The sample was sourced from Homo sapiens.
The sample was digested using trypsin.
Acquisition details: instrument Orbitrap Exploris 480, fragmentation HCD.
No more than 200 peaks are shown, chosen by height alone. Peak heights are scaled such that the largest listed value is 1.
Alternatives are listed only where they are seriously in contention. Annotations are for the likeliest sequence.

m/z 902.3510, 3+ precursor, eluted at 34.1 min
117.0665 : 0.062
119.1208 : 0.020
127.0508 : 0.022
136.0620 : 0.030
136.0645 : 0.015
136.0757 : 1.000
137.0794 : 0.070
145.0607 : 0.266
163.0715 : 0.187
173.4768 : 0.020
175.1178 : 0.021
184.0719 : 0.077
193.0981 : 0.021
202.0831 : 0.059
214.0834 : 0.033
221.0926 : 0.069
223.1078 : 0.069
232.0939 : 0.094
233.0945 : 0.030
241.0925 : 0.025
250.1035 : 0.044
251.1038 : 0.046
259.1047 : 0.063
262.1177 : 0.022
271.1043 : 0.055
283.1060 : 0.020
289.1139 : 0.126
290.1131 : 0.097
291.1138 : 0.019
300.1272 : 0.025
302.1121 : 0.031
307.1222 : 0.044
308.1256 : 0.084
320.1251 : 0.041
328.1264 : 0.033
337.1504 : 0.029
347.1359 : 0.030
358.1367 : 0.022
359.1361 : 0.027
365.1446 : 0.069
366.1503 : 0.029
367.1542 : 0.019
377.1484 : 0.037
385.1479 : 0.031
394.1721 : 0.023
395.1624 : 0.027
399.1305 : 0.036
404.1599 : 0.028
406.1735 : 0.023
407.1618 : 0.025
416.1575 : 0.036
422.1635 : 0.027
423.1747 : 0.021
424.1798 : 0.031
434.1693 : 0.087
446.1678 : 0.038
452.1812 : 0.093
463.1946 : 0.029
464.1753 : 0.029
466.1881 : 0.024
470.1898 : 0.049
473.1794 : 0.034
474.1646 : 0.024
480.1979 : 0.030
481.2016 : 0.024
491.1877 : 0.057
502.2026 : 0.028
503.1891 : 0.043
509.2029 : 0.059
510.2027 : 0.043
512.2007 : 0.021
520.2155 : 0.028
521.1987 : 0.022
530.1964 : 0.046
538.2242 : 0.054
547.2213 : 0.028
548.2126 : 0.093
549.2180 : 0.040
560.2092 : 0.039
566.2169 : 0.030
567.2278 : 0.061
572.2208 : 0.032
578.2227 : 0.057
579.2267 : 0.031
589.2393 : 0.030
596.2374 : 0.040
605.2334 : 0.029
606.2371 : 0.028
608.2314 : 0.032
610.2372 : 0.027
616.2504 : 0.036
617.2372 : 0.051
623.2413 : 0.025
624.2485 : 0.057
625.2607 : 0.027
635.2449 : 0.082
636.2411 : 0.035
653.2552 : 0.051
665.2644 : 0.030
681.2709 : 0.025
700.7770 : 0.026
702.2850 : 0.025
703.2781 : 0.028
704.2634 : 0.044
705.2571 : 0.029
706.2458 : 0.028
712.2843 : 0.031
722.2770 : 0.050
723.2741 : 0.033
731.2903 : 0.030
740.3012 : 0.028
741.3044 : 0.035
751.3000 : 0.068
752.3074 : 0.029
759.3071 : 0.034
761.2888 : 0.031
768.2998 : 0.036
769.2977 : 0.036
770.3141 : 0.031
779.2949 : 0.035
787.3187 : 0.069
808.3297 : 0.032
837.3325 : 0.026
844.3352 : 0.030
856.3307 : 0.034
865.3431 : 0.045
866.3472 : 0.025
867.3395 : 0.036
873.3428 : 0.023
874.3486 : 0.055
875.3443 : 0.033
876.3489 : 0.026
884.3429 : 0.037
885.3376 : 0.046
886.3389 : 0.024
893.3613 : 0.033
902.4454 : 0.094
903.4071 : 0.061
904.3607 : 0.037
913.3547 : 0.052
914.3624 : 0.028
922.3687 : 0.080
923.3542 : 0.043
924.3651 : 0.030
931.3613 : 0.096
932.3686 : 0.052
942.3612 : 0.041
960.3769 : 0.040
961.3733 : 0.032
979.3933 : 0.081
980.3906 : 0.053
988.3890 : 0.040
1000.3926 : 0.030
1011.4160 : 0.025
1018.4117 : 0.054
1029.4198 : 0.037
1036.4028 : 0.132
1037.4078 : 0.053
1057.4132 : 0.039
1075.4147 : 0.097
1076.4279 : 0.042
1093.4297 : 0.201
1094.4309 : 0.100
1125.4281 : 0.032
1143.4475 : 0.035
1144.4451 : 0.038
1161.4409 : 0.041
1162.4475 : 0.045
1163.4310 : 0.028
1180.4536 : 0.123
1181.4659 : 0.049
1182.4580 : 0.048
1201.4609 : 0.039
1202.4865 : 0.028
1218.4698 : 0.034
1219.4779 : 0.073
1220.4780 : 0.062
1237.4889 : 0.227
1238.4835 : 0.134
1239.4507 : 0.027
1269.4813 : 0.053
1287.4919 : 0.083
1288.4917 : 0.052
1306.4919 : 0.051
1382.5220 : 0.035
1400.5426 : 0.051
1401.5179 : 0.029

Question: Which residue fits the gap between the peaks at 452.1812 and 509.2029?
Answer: It works out to 57.0217, which fits glycine (G) (residue mass 57.0215).

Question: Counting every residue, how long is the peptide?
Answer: 33 amino acid residues.

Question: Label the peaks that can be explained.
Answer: 163.0715 is y2 +GS, 250.1035 is y3 +S, 307.1222 is y4 +G, 470.1898 is y5 +Y, 751.3000 is y8 +HGS, 808.3297 is y9 +G, 865.3431 is y10 +G, 922.3687 is y11 +G, 979.3933 is y12 +G, 1036.4028 is y13 +G, 1093.4297 is y14 +G, 547.2213 is y14^2, 1180.4536 is y15 +S, 1237.4889 is y16 +G, 1400.5426 is y17 +Y, 700.7770 is y17^2, 873.3428 is y22^2, 145.0607 is b2 +GS, 308.1256 is b3 +Y, 365.1446 is b4 +G, 452.1812 is b5 +S, 509.2029 is b6 +G, 566.2169 is b7 +G, 653.2552 is b8 +S, 960.3769 is b11 +SYG, 1161.4409 is b14 +SGG, 1218.4698 is b15 +G, 232.0939 is y3-H2O, 289.1139 is y4-H2O, 596.2374 is y7-H2O, 904.3607 is y11-H2O, 1018.4117 is y13-H2O, 1075.4147 is y14-H2O, 538.2242 is y14-H2O^2, 1162.4475 is y15-H2O, 1219.4779 is y16-H2O, 610.2372 is y16-H2O^2, 1382.5220 is y17-H2O, 127.0508 is b2-H2O, 290.1131 is b3-H2O, 347.1359 is b4-H2O, 434.1693 is b5-H2O, 491.1877 is b6-H2O, 548.2126 is b7-H2O, 635.2449 is b8-H2O, 722.2770 is b9-H2O, 885.3376 is b10-H2O, 942.3612 is b11-H2O, 1143.4475 is b14-H2O, 1287.4919 is b16-H2O, 117.0665 is a2, 337.1504 is a4, 424.1798 is a5, 481.2016 is a6, 625.2607 is a8, 184.0719 is int(GSG-H2O), 193.0981 is int(YG-CO), 202.0831 is int(GSG), 221.0926 is int(YG), 223.1078 is int(SY-CO), 233.0945 is int(SY-H2O), 251.1038 is int(SY), 259.1047 is int(GSGG), 136.0757 is Imm-Y, 137.0794 is Imm-Y M+1, 291.1138 is b3-H2O M+1, 366.1503 is b4 M+1, 549.2180 is b7-H2O M+1, 723.2741 is b9-H2O M+1, 752.3074 is y8 M+1, 866.3472 is y10 M+1, 886.3389 is b10-H2O M+1, 961.3733 is b11 M+1, 980.3906 is y12 M+1, 1037.4078 is y13 M+1, 1094.4309 is y14 M+1, 1144.4451 is b14-H2O M+1, 1181.4659 is y15 M+1, 1220.4780 is y16-H2O M+1, 1238.4835 is y16 M+1, 1288.4917 is b16-H2O M+1

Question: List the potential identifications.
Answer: GSYGSGGSSYGSGGGSYGSGGGGGGHGSYGSGS [confident, 99%]

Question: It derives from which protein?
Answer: Keratin, type II cytoskeletal 1 (KRT1, P04264), residues 550 to 582.

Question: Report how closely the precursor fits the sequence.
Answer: The calculated m/z comes out at 902.3504, for an error of +0.6 ppm.

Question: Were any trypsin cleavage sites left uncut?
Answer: No missed cleavages.